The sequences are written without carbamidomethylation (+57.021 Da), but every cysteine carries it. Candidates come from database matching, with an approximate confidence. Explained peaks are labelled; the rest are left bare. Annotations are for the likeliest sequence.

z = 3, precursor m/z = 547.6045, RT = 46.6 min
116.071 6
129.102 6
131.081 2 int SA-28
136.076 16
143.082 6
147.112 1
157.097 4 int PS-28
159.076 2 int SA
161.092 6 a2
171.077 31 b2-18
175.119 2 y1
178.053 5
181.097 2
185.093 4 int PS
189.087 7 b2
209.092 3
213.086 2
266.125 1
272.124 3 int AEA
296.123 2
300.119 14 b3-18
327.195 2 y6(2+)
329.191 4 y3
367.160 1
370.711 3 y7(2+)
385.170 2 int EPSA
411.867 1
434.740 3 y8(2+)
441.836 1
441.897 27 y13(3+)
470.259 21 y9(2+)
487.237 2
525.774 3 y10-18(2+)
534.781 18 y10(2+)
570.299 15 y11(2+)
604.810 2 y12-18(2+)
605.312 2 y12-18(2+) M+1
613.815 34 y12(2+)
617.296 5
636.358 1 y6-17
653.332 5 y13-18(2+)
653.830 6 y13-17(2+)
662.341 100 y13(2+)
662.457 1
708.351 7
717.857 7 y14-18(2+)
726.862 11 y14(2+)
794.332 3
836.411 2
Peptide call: STEPSAEAQSPARPGR (high)
Precursor mass error: +0.2 ppm | Share of listed intensity explained: 82% | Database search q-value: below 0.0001 | Protein: Uncharacterized protein (NEMVEDRAFT_v1g248025, A7SXZ3) | Location: 145-160 | Taxon: Nematostella vectensis

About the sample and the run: Sample organism: Nematostella vectensis. Proteins were subjected to digestion with trypsin. The mass spectrometer used was Q Exactive, with HCD as the fragmentation method.